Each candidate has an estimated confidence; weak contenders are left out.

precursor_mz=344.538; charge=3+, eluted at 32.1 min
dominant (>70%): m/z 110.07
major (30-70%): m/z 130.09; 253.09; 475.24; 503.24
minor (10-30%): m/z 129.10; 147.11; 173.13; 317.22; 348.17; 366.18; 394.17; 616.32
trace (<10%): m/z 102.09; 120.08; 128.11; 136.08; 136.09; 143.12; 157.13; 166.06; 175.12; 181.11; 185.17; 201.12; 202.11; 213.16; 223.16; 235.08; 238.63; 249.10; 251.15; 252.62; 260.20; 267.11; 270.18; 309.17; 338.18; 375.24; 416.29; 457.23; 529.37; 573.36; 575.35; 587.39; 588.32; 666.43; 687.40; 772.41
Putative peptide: HDIHLVGIK
Assignment confidence: near certain, 99%
Modifications: none
Elemental formula: C47H78N14O12
Calculated mass: 1030.5924 Da
Matched intensity: 85%
Bonds covered: 7 of 8
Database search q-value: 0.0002
Protein match: proton-translocating NAD(P)(+) transhydrogenase (TPE_1738, S5ZNP3)
Residues: 306-314
Measured neutral mass: 1030.592 Da
Order not fixed by the main ion series: H1-D2
Fragment ions: 147.11 y1, 260.20 y2, 317.22 y3, 416.29 y4, 529.37 y5, 666.43 y6, 253.09 b2, 366.18 b3, 503.24 b4, 616.32 b5, 772.41 b7, 129.10 y1-H2O, 130.09 y1-NH3, 235.08 b2-H2O, 348.17 b3-H2O, 338.18 a3, 475.24 a4, 588.32 a5, 185.17 internal LV-CO, 213.16 internal LV, 223.16 internal IH-CO, 251.15 internal IH, 270.18 internal LVG, 110.07 imm(H)

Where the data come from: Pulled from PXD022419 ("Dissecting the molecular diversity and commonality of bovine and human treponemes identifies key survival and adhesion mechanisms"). Sample details: organism: Treponema pedis; material: cell pellet. Proteolytic enzyme: trypsin. Instrument used: Q Exactive.